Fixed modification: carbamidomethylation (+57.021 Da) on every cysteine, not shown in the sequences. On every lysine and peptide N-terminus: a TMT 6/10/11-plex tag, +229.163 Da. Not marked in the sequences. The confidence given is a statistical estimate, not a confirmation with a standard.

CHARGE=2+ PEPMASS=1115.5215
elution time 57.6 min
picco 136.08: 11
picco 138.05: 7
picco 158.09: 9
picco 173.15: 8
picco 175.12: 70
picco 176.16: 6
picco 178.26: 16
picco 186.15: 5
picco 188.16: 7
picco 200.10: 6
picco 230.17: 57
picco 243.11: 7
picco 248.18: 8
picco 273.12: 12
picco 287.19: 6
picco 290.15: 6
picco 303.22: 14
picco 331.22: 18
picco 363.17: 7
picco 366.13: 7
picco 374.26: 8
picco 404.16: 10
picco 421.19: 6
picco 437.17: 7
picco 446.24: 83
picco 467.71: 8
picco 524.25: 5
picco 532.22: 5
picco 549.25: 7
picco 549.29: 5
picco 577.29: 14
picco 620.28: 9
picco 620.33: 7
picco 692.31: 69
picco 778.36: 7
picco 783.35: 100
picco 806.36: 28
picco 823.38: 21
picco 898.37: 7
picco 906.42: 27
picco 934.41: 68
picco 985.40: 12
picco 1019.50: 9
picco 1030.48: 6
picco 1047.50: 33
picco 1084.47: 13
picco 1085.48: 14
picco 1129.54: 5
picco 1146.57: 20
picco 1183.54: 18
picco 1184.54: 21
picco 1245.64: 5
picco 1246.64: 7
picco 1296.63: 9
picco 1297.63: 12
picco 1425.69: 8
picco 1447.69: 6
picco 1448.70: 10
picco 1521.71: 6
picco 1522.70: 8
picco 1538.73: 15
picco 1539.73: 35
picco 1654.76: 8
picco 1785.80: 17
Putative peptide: TDMDNQIVVSDYAQMDR
ID confidence: firm
Formula: C89[13C]4H149N24[15N]O34S2 | Error: +1.8 ppm | Explained intensity: 84% | Protein: T-complex protein 1 subunit delta (Cct4, A0A8C2MDL6) | Protein positions: 258-274 | Organism: Cricetulus griseus | Precursor neutral mass: 2229.028 Da | Order not shown by the fragments: none
Fragment matches:
- y6, 783.35
- b2, 446.24
- y1, 175.12
- b4, 692.31
- b6, 934.41
- tag ion, 230.17
- b7, 1047.50
- b5, 806.36
- a6, 906.42
- y10 M+1, 1184.54
- b8, 1146.57
- y10, 1183.54
- b1, 331.22
- y13, 1538.73
- b3, 577.29
- y9 M+1, 1085.48
- a1, 303.22
- y9, 1084.47
- y2-NH3, 273.12
- y8, 985.40
- y11 M+1, 1297.63
- imm. Y, 136.08
- y3-NH3, 404.16
- b11 M+1, 1448.70
- y11, 1296.63
- y1-NH3, 158.09
- a7, 1019.50
- y5, 620.28
- y13-NH3 M+1, 1522.70
- internal-YAQ, 363.17
- internal-SDY, 366.13
- internal-SDYA, 437.17
- b9 M+1, 1246.64
- internal-NQ, 243.11
- y7, 898.37
- a5, 778.36
- y4, 549.25
- y3, 421.19
- y2, 290.15
- internal-AQ, 200.10
- b11, 1447.69
- y13-NH3, 1521.71
- b7-NH3, 1030.48
- b9, 1245.64
- y4-NH3, 532.22
- a3, 549.29
- b8-NH3, 1129.54

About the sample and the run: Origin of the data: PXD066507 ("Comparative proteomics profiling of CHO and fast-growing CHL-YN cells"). Sample organism: Cricetulus griseus. Conditions of this sample: tmt channels: CHO-K1-IgG cells, CHL-YN-IgG cells, lung tissue (triplicates); fraction: 12. Digestion was done with trypsin. Instrument: Orbitrap Fusion Lumos, HCD.